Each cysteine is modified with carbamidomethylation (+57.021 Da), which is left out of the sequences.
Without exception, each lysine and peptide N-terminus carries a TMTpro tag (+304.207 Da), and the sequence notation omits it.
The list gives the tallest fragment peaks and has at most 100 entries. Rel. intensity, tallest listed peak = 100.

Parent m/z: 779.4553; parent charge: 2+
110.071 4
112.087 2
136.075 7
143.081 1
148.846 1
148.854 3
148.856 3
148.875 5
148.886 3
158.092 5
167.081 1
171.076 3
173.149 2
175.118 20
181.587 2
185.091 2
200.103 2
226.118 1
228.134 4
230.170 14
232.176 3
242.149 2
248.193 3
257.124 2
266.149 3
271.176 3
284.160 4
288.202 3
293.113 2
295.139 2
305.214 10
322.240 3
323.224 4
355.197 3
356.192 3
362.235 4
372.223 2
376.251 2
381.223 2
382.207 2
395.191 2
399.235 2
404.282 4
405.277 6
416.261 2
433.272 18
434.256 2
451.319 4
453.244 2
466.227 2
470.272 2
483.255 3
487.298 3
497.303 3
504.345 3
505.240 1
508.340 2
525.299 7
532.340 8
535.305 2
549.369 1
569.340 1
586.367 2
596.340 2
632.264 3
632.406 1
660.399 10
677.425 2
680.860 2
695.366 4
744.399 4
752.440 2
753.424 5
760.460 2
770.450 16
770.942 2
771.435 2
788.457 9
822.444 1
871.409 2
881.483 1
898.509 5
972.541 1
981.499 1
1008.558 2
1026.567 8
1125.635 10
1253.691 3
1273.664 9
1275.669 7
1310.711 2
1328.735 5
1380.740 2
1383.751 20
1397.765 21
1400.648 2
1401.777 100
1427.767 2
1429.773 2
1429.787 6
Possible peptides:
  QVQQPSVAQLR [99%]
Elemental formula: C61[13C]7H117N19[15N]2O20 | Precursor mass error: +0.1 ppm | Intensity explained: 37% | Backbone bonds with an ion: 9 of 10 | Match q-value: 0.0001 | Source protein: Pre-mRNA-splicing regulator WTAP (Wtap, Q9ER69) | Position in protein: 99-109 | Precursor neutral mass: 1556.896 Da | Order taken from the database: P5-S6
Identified fragments: {"y(1)": 175.118, "b(1)": 433.272, "y(7)": 770.450, "whole tag": 305.214, "y(10)": 1125.635, "b(3)": 660.399, "b(4)": 788.457, "b(2)": 532.340, "y(9)": 1026.567, "a(1)": 405.277, "y(7)-NH3": 753.424, "y(1)-NH3": 158.092, "y(8)": 898.509, "internal-PSV": 284.160, "a(2)": 504.345, "internal-PSVAQ": 483.255, "y(2)": 288.202, "internal-VQQ": 356.192, "y(2)-NH3": 271.176, "internal-PSVA": 355.197, "y(4)": 487.298, "internal-PSV-H2O": 266.149, "y(3)": 416.261, "internal-VQQP": 453.244, "y(5)": 586.367, "a(4)": 760.460, "internal-PSVAQL": 596.340, "y(4)-NH3": 470.272, "y(3)-NH3": 399.235, "y(9)-H2O": 1008.558, "precursor-NH3++": 770.942, "y(7)-H2O": 752.440, "b(4)-NH3": 771.435, "R-NH3 immonium": 112.087, "y(8)-NH3": 881.483, "y(5)-NH3": 569.340, "a(3)": 632.406, "b(6)": 972.541}

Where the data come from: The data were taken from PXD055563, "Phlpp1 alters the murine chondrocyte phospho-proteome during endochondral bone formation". Sample source (organism): Mus musculus. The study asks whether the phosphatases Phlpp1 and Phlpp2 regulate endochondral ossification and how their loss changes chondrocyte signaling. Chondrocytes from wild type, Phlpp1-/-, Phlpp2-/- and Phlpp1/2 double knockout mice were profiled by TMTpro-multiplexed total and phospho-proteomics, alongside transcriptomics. Sample details: material: chondrocytes; extract: total protein (unenriched); fraction: 12. The protease here was trypsin. The instrument in this experiment was Orbitrap Fusion Lumos.